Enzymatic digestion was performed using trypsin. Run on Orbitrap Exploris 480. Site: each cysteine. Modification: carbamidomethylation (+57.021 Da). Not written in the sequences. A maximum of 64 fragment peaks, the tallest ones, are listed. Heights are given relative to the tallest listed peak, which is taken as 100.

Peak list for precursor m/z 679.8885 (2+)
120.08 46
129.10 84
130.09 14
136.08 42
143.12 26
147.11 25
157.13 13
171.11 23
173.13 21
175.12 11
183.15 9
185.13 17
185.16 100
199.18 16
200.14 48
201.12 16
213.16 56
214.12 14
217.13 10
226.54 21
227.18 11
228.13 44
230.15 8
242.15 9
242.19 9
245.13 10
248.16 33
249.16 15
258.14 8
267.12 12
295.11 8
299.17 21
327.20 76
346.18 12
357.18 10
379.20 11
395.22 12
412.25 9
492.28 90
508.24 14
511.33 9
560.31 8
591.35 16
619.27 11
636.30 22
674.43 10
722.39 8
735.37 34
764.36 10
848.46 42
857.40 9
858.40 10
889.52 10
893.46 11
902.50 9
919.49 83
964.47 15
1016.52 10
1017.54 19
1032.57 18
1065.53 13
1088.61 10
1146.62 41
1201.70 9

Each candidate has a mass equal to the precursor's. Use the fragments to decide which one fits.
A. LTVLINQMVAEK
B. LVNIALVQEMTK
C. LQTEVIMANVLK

(B)
Matched b and y ion counts: 1 for A, 13 for B and 2 for C.

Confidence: confident
Interpreted peaks: 147.11 [y1] | 248.16 [y2] | 379.20 [y3] | 508.24 [y4] | 636.30 [y5] | 735.37 [y6] | 848.46 [y7] | 919.49 [y8] | 1032.57 [y9] | 1146.62 [y10] | 213.16 [b2] | 327.20 [b3] | 511.33 [b5] | 129.10 [y1-H2O] | 130.09 [y1-NH3] | 230.15 [y2-H2O] | 619.27 [y5-NH3] | 185.16 [a2] | 200.14 [internal-NI-CO] | 214.12 [internal-VN] | 228.13 [internal-NI] | 299.17 [internal-NIA] | 357.18 [internal-VQE] | 412.25 [internal-NIAL]
Apparently also in the isolation window: IKVGIYIDDEGNMVPFTK, 3+, precursor 680.35. Ions: 242.19 [b2] | 492.28 [y4] | 591.35 [y5] | 674.43 [b6] | 722.39 [y6] | 893.46 [y8]